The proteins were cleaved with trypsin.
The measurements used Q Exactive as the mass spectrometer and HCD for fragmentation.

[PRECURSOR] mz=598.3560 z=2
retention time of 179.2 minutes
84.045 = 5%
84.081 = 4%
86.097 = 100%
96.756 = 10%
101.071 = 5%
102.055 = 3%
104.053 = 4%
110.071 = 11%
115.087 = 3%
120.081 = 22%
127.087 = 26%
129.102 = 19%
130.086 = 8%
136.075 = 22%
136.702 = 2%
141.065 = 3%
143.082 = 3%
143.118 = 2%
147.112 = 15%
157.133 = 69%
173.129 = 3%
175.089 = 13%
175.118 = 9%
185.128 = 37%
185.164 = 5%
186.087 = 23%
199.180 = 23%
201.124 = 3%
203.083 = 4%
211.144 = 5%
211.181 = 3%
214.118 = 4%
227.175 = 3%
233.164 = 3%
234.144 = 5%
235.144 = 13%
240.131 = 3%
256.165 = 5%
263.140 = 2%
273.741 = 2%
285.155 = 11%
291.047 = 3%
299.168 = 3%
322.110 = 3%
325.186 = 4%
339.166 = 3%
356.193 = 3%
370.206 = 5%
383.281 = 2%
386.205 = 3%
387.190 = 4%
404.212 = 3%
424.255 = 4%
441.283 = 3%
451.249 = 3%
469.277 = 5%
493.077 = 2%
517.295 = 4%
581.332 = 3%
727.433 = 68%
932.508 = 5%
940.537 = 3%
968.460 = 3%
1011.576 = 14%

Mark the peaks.
y1+ +K at 147.112, y3+ +QE at 404.212, y4+ +I at 517.295, y6+ +PL at 727.433, y8+ +NV at 940.537, y9+ +A at 1011.576, b2+ +AI at 185.128, b3+ +A at 256.165, b4+ +N at 370.206, b5+ +V at 469.277, y1-H2O+ at 129.102, y1-NH3+ at 130.086, y3-H2O+ at 386.205, y3-NH3+ at 387.190, a2+ at 157.133, a5+ at 441.283, int AN at 186.087, int LI-CO at 199.180, int PL at 211.144, int NV at 214.118, int LI at 227.175, int ANV at 285.155, int IAN at 299.168, int NVPL at 424.255, E-H2O immonium at 84.045, K-NH3 immonium at 84.081, L/I immonium at 86.097, Q immonium at 101.071, E immonium at 102.055

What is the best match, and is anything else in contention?
AIANVPLIQEK
Estimated probability: 0.99
Could also be: none close

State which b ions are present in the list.
b2, b3, b4 and b5.